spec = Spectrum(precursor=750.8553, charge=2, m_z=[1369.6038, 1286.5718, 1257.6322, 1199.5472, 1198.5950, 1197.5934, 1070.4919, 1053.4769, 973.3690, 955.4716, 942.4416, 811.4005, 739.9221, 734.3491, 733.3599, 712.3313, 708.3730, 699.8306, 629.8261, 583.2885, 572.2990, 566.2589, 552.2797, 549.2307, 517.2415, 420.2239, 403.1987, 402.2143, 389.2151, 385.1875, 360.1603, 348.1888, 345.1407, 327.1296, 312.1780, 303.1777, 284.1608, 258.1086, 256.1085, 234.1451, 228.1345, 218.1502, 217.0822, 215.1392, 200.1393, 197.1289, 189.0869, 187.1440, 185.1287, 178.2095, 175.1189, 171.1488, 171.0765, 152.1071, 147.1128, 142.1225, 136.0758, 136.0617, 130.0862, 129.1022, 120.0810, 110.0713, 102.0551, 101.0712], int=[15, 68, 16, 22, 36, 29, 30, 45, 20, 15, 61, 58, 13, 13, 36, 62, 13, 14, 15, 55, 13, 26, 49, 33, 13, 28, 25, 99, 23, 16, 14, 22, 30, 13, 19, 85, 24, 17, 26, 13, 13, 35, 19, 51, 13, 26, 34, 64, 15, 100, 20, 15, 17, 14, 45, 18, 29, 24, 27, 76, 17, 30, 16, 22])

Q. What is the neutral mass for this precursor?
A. 1499.696 Da, obtained as 2 × (m/z − 1.00728).

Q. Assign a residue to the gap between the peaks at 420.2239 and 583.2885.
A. Peak-to-peak difference 163.0646; matches tyrosine (Y), residue mass 163.0633.

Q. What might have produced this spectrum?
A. {"LTSEQMVEYW[+15.9949]AK": "99%"}

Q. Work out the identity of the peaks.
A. immonium Q (101.07) | immonium E (102.06) | y1-H2O (129.10) | y1-NH3 (130.09) | immonium Y (136.08) | y1 (147.11) | internal TS-H2O (171.08) | a2 (187.14) | internal TS (189.09) | b2-H2O (197.13) | y2-H2O (200.14) | b2 (215.14) | internal SE (217.08) | y2 (218.15) | internal EQ (258.11) | b3-H2O (284.16) | internal SEQ-H2O (327.13) | internal SEQ (345.14) | internal MVE (360.16) | y3-H2O (402.21) | y3-NH3 (403.20) | y3 (420.22) | y4-NH3 (566.26) | y4 (583.29) | y5 (712.33) | y6 (811.40) | y7 (942.44) | y8-NH3 (1053.48) | y8 (1070.49) | y9 (1199.55) | y10 (1286.57) | y11-H2O (1369.60)

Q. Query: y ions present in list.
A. y1, y2, y3, y4, y5, y6, y7, y8, y9 and y10.

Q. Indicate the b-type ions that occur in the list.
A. b2.

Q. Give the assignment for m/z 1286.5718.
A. The ion y10 accounts for m/z 1286.5718: the last 10 residues (SEQMVEYWAK), charge 1+.

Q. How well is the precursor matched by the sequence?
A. -0.4 ppm, based on a calculated m/z of 750.8556.